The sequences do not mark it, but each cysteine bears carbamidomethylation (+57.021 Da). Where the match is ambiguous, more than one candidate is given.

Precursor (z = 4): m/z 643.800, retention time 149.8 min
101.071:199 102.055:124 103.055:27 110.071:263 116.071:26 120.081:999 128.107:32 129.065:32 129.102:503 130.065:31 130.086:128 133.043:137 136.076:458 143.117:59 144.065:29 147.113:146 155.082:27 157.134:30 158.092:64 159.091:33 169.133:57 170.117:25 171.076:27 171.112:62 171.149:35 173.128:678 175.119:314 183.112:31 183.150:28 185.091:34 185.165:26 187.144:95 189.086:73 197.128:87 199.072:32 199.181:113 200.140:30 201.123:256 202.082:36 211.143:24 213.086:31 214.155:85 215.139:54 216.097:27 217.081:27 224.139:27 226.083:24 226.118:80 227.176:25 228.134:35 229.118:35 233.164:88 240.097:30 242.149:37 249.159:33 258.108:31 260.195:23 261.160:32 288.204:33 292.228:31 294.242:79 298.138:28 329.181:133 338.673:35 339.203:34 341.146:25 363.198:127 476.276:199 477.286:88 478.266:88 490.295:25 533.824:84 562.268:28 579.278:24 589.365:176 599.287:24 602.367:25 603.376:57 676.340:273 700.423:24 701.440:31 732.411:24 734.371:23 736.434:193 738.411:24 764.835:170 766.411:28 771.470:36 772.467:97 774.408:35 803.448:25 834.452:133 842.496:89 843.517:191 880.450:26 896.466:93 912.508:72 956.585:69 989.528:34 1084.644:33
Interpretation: KQ(deam)ALDHFNADGSEDFCFLLSTR - moderate, 70%; or KQALDHFNADGSEDFCFLLSTR via the M+1 peak - very low, 15%; or something else - very low, 15%
The 1 Da shift has two readings: isotope or deamidation.
Source protein: Chromodomain-helicase-DNA-binding protein 2 (CHD2, O14647)
Peak assignments (top candidate): y1 175.119; y3 363.198; y4 476.276; y5 589.365; y6 736.434; y7 896.466; b3 329.181; y1-NH3 158.092; y13-H2O 2+ 764.835; b6-H2O 676.340; b6-H2O 2+ 338.673; immonium E 102.055; immonium H 110.071; immonium F 120.081; immonium C(cam) 133.043

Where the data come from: Species sampled: Homo sapiens. Peptides were generated by digestion with trypsin. The fragmentation method was HCD.